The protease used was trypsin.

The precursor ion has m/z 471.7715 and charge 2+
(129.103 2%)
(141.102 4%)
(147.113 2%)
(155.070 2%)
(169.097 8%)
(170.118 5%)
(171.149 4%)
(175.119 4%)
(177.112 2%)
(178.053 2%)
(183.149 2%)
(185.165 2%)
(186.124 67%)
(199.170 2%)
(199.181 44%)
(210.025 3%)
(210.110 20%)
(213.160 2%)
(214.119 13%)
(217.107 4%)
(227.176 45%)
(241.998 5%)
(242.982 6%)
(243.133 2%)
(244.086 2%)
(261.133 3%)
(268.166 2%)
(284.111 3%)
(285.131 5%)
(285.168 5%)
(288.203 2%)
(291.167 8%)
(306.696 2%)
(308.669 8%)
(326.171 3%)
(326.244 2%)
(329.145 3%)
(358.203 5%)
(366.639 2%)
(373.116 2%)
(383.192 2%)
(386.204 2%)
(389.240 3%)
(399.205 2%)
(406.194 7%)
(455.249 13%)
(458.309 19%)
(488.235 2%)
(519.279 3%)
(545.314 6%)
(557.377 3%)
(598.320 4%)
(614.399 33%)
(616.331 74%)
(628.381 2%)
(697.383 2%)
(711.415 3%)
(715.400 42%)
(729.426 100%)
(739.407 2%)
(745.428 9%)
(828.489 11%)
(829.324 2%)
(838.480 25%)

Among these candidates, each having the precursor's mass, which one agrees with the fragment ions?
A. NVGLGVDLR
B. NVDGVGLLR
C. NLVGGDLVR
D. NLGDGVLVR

Choose B, NVDGVGLLR.

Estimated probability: 0.99
Peak identities:
| m/z | ion |
|---|---|
| 175.119 | y1 |
| 288.203 | y2 |
| 458.309 | y4 |
| 557.377 | y5 |
| 614.399 | y6 |
| 729.426 | y7 |
| 828.489 | y8 |
| 214.119 | b2 |
| 329.145 | b3 |
| 711.415 | y7-H2O |
| 186.124 | a2 |
Looks chimeric with: ILVPLDGSK (2+, m/z 471.29): y1 147.113, b2 227.176, y3 291.167, b3 326.244, y4 406.194, y5 519.279, y6 616.331, y7 715.400